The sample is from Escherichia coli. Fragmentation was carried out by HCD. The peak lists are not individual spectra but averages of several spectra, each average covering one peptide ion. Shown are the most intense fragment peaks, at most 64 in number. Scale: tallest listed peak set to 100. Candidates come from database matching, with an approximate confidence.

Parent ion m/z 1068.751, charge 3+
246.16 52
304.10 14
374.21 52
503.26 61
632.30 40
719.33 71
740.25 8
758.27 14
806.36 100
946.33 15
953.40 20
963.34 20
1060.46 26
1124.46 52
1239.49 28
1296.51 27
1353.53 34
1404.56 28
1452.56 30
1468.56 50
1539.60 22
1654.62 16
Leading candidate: NASNDGSEGMLGAGTGMDAN(deam)GGN(deam)GNM(ox)SSEEQAR
Match confidence: 0.90
Modified residues: deamidation on N20, deamidation on N23 and oxidation on M26
Elemental formula: C119H190N40O58S3
Theoretical neutral mass: 3203.2310 Da
Explained intensity: 91%
Bonds covered: 15 of 32
Source protein: Peptidoglycan-associated lipoprotein (pal, P0A912)
Residues whose order the peaks leave open: N1-M10, L11-M17, G24-N25, A32-R33
Peak assignments:
246.16 52 y2
304.10 14 int. GMD
374.21 52 y3
503.26 61 y4
632.30 40 y5
719.33 71 y6
740.25 8 none
758.27 14 none
806.36 100 y7
946.33 15 none
953.40 20 y8
963.34 20 b10
1060.46 26 y10-CH4SO
1124.46 52 y10
1239.49 28 y11
1296.51 27 y12
1353.53 34 y13
1404.56 28 y14-CH4SO
1452.56 30 none
1468.56 50 y14
1539.60 22 y15
1654.62 16 y16